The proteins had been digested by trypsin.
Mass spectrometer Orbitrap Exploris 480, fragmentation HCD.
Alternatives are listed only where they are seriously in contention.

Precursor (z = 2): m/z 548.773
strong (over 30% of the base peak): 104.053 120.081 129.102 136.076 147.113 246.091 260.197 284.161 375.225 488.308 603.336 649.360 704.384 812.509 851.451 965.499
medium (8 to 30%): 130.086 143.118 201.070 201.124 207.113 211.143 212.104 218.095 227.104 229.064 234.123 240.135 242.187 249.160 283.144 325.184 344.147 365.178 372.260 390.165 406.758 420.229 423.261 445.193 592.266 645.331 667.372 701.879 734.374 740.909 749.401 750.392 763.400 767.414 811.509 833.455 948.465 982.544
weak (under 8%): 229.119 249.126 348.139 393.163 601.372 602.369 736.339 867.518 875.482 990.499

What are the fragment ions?
y(1) +K 147.11 | y(2) +L 260.20 | y(3) +D 375.23 | y(4) +I 488.31 | y(5) +D 603.34 | y(6) +T 704.38 | y(7) +F 851.45 | y(8) +N 965.50 | b(2) +MN 246.09 | b(3) +F 393.16 | y(1)-H2O 129.10 | y(1)-NH3 130.09 | y(2)-H2O 242.19 | y(8)-NH3 948.47 | b(2)-NH3 229.06 | a(2) 218.10 | internal DI-CO 201.12 | internal DI 229.12 | internal FT 249.13 | internal DID 344.15 | internal TDID 445.19 | imm M 104.05 | imm F 120.08

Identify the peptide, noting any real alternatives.
  MNFTDIDLK	0.99

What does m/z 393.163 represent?
mz=393.163; ion=b(3); description=the first 3 residues (MNF), charge 1+